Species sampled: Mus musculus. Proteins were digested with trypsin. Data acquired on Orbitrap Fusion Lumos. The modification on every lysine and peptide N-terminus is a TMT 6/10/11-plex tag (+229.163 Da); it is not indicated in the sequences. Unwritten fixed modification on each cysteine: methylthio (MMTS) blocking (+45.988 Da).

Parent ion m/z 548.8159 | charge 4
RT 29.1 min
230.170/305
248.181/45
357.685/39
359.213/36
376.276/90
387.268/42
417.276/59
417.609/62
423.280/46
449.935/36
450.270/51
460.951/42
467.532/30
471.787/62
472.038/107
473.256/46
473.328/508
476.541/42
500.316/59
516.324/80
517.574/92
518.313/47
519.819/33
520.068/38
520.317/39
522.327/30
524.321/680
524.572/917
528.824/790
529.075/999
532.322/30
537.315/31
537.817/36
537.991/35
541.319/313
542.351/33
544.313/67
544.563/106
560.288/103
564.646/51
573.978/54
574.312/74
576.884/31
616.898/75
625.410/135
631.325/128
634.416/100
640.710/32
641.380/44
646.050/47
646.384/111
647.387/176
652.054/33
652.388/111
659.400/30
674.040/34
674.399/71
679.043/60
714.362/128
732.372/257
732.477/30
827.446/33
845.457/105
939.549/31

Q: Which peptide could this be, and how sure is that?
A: ENSATLPPKRS[+79.9663]PK - 99%

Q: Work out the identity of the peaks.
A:
prec-H3PO4++++ M+1: 524.572
prec-H3PO4++++: 524.321
y2+: 473.328
intact tag: 230.170
b5+: 732.372
y7-H3PO4++: 625.410
b5-H2O+: 714.362
b4+: 631.325
prec-NH3++++: 544.563
b6+: 845.457
b3+: 560.288
y1+: 376.276
b11+++ M+1: 574.312
y7++: 674.399
prec-H2O++++: 544.313
b11+++: 573.978
y7+++ M+1: 450.270
b10+++: 518.313
b2+: 473.256
y7+++: 449.935
b1+: 359.213
b6-H2O+: 827.446
y3-H3PO4+: 542.351
y6-H3PO4++: 576.884
y9-H3PO4++: 732.477